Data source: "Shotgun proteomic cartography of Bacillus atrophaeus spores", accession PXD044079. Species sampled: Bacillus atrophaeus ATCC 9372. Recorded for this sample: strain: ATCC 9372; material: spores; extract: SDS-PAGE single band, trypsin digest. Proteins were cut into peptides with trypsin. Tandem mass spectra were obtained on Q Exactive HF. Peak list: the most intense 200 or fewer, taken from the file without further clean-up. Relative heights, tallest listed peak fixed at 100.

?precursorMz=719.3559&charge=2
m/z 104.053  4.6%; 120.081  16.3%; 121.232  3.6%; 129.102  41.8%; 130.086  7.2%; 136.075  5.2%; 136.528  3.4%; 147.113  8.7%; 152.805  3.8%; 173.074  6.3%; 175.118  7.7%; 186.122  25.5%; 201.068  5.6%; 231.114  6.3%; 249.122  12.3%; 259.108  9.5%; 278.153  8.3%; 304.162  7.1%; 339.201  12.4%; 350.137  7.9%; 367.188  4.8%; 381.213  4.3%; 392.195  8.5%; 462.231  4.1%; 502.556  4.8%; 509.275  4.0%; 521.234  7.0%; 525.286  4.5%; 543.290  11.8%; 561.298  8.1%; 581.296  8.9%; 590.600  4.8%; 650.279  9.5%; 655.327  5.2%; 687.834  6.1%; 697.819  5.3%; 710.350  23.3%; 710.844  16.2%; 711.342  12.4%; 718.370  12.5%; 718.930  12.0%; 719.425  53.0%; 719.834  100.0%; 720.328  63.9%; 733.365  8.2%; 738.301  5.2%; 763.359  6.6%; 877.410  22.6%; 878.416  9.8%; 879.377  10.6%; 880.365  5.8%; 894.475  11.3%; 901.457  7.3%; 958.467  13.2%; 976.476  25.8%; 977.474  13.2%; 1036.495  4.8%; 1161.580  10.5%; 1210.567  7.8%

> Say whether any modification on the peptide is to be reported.
None.

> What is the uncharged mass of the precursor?
A neutral mass of 1436.697 Da follows from (m/z − 1.00728) × 2.

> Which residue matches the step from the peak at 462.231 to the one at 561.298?
Gap of 99.067 observed, consistent with residue mass 99.068 for valine (V).

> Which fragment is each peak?
147.113 [y1+ +K], 278.153 [y2+ +M], 392.195 [y3+ +N], 521.234 [y4+ +E], 650.279 [y5+ +E], 763.359 [y6+ +L], 877.410 [y7+ +N], 976.476 [y8+ +V], 1161.580 [y10+ +GK], 581.296 [y10++], 462.231 [b4+], 561.298 [b5+ +V], 129.102 [y1-H2O+], 130.086 [y1-NH3+], 958.467 [y8-H2O+], 259.108 [b2-H2O+], 543.290 [b5-H2O+], 249.122 [a2+], 710.350 [prec-H2O++], 186.122 [int GK], 104.053 [imm(M)], 120.081 [imm(F)], 878.416 [y7+ isotope], 977.474 [y8+ isotope]

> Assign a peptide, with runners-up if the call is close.
1. EFGKVNLEENMK: 0.99

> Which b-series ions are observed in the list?
b4 and b5.